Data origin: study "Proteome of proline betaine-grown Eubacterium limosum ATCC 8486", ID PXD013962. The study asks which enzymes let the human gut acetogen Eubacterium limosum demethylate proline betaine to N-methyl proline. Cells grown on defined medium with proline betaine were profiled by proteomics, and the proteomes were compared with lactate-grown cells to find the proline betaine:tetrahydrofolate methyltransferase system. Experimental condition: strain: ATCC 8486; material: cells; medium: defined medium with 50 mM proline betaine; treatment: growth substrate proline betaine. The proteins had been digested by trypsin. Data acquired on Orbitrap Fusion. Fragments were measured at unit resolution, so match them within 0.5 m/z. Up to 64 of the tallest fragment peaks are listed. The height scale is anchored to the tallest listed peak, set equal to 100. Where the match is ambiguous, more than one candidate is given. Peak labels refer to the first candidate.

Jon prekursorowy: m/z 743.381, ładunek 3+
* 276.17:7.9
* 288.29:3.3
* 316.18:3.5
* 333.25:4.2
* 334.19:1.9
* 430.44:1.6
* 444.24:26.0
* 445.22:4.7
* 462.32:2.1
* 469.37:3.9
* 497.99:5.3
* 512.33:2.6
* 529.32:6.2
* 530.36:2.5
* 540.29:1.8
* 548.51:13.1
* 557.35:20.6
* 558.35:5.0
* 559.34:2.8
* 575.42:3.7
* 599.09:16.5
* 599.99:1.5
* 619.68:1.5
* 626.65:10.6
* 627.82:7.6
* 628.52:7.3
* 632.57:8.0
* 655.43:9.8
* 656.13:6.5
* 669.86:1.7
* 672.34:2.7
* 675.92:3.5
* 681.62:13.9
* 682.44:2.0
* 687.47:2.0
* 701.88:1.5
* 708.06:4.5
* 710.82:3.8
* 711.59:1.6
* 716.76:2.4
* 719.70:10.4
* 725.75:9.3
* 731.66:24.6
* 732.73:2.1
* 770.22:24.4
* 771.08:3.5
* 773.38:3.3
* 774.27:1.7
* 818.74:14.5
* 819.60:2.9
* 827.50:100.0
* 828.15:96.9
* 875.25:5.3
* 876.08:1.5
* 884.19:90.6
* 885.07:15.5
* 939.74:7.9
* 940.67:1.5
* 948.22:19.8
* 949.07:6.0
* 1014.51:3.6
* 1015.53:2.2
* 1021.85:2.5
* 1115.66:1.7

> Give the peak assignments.
687.47 y6 | 469.37 y8 2+ | 548.51 y10 2+ | 599.09 y11 2+ | 655.43 y12 2+ | 719.70 y13 2+ | 770.22 y14 2+ | 827.50 y15 2+ | 884.19 y16 2+ | 948.22 y17 2+ | 681.62 y18 3+ | 462.32 b4 | 575.42 b5 | 316.18 b3-H2O | 444.24 b4-H2O | 557.35 b5-H2O | 672.34 b6-H2O | 773.38 b7-H2O | 1014.51 b9-H2O | 818.74 y15-H2O 2+ or y15-NH3 2+ | 558.35 b5-H2O isotope | 774.27 b7-H2O isotope

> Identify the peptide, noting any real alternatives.
EGFQIDTQLTTGHLQEVVGR
Est. probability: 99%
Alternatives: nothing close

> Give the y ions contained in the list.
y6, y8, y10, y11, y12, y13, y14, y15, y16, y17 and y18.